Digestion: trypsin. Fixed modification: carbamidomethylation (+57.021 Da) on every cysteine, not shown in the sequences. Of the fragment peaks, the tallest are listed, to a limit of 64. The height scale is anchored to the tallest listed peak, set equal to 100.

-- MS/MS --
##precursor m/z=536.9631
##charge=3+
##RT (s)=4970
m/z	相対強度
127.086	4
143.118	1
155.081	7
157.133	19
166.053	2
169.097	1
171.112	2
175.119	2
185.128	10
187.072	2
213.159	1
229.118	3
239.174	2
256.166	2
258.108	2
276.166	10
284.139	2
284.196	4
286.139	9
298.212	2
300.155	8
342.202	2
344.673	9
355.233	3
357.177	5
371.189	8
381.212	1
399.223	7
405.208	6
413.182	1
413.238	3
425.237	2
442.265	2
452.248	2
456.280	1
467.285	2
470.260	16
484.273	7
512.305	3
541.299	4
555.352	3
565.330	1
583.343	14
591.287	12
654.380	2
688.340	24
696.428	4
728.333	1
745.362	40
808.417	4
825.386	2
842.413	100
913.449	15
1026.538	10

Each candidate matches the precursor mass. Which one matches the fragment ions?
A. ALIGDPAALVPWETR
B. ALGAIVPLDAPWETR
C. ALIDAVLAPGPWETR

Choice C (ALIDAVLAPGPWETR). Matched b and y ion counts: 10 for A, 7 for B and 16 for C.

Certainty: 0.99
Identified fragments: y7 = 842.413, y6 = 745.362, y5 = 688.340, a2 = 157.133, y8 = 913.449, b6 = 583.343, y4 = 591.287, b2 = 185.128, y2 = 276.166, y9 = 1026.538, y5++ = 344.673, int DAV = 286.139, int IDA = 300.155, b5 = 484.273, int IDAV = 399.223, int PG = 155.081, y3 = 405.208, int PG-CO = 127.086, int AVL = 284.196, b7 = 696.428, int ID = 229.118, b4 = 413.238, a6 = 555.352, int AVLA = 355.233, y1 = 175.119, int LID = 342.202, int DA = 187.072, y7-NH3 = 825.386, int AV = 171.112, int PW = 284.139, b3 = 298.212, a5 = 456.280, b6-H2O = 565.330, int VL = 213.159, y6-NH3 = 728.333, int AV-CO = 143.118, int PWE = 413.182, int AP = 169.097